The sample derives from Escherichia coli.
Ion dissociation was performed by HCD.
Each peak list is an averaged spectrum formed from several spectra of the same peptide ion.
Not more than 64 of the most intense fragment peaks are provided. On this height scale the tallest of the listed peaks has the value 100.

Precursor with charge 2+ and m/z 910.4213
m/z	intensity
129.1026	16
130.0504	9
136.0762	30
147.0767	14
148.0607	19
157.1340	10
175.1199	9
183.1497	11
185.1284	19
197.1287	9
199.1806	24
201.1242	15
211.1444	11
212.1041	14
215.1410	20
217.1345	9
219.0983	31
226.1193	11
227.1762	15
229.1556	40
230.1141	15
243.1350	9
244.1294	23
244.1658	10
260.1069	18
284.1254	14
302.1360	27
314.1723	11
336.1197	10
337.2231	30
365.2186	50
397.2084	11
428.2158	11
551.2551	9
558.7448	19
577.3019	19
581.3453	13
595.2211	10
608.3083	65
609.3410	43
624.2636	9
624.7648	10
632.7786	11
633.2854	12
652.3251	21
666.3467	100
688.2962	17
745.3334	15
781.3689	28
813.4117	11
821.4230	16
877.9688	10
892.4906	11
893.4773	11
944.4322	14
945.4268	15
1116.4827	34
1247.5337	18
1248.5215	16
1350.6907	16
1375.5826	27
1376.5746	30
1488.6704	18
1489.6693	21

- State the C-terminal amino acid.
  Glutamate, E.

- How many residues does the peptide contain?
  Peptide length = 16 residues.

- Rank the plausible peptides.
  MVHNGIEYGDMQLIAE [0.99]

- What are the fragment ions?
  130.0504 is y1-H2O; 136.0762 is imm. Y; 148.0607 is y1; 219.0983 is y2; 314.1723 is y3-H2O; 336.1197 is int. YGD; 558.7448 is b10++; 624.2636 is b11++; 624.7648 is b11++ 13C; 652.3251 is b6; 688.2962 is b12++; 781.3689 is b7; 944.4322 is b8; 945.4268 is b8 13C; 1116.4827 is b10; 1247.5337 is b11; 1248.5215 is b11 13C; 1375.5826 is b12; 1376.5746 is b12 13C; 1488.6704 is b13; 1489.6693 is b13 13C

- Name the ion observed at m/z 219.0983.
  The m/z 219.0983 peak is y2, meaning the last 2 residues (AE), charge 1+.